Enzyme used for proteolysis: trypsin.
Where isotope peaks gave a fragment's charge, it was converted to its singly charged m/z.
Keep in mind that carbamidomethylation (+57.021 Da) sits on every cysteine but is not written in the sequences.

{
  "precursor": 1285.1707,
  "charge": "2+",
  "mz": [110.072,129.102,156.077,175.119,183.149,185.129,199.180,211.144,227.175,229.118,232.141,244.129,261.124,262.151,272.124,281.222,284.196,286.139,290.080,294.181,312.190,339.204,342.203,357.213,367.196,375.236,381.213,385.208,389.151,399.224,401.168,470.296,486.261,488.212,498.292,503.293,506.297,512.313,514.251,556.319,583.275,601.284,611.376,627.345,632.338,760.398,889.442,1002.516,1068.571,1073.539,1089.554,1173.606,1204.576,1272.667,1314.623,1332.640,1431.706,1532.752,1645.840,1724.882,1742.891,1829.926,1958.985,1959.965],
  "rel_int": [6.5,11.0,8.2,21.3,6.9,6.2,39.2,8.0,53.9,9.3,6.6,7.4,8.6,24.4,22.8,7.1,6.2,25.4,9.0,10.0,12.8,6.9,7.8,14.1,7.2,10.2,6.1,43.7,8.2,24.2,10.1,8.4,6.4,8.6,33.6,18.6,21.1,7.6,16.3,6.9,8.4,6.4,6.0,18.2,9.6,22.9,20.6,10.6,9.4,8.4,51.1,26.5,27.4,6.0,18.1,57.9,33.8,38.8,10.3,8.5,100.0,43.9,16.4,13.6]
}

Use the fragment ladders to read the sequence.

The precursor appears at m/z 1285.1707 with charge 2+; its neutral mass is 2568.327 Da.

y series from the C-terminal end, starting value H2O + H+ (19.018):
y1 175.119: +156.101 = R
y2 262.151: +87.032 = S
y3 375.236: +113.085 = L/I
y4 503.293: +128.057 = Q
y5 632.338: +129.045 = E
y6 760.398: +128.060 = Q
y7 889.442: +129.044 = E
y8 1002.516: +113.074 = L/I
y9 1089.554: +87.038 = S
y10 1204.576: +115.022 = D
y11 1332.640: +128.064 = Q
y12 1431.706: +99.066 = V
y13 1532.752: +101.046 = T
y14 1645.840: +113.088 = L/I
y15 1742.891: +97.051 = P
y16 1829.926: +87.035 = S
y17 1958.985: +129.059 = E
From the last y ion to the intact peptide (MH+): 610.35 = a gap of unknown composition

b ladder, read from the N-terminal end, beginning with a proton (1.007):
b2 227.175: +226.168 = possibly L/I + L/I
b(n) 512.313: +285.138 = a gap, perhaps E + R, or V + W
b(n) 611.376: +99.063 = V

These steps get as far as [gap 226.168][gap 285.138]VESPLTVQDSLEQEQLSR, leaving the gaps open. Read L as L or I.

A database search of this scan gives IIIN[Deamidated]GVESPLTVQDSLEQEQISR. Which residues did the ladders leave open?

The gap of 226.168 is II, calculated 226.168.
The gap of 285.138 is IN[Deamidated]G, calculated 285.132.
The whole peptide comes to 2568.328 Da, against 2568.327 measured.

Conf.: fairly confident
Peak assignments: y1 (175.119); PL-CO internal (183.149); a2 (199.180); PL internal (211.144); b2 (227.175); IN[Deamidated] internal (229.118); y2 (262.151); N[Deamidated]GV internal (272.124); IN[Deamidated]G internal (286.139); PLT-H2O internal (294.181); PLT internal (312.190); IIN[Deamidated] internal (342.203); y3 (375.236); IN[Deamidated]GV internal (385.208); IIN[Deamidated]G internal (399.224); N[Deamidated]GVE internal (401.168); y4-NH3 (486.261); y4 (503.293); b5 (512.313); b6 (611.376); y5 (632.338); y6 (760.398); y7 (889.442); y8 (1002.516); y9 (1089.554); y10 (1204.576); y11-H2O (1314.623); y11 (1332.640); y12 (1431.706); y13 (1532.752); y14 (1645.840); y15-H2O (1724.882); y15 (1742.891); y16 (1829.926); y17 (1958.985)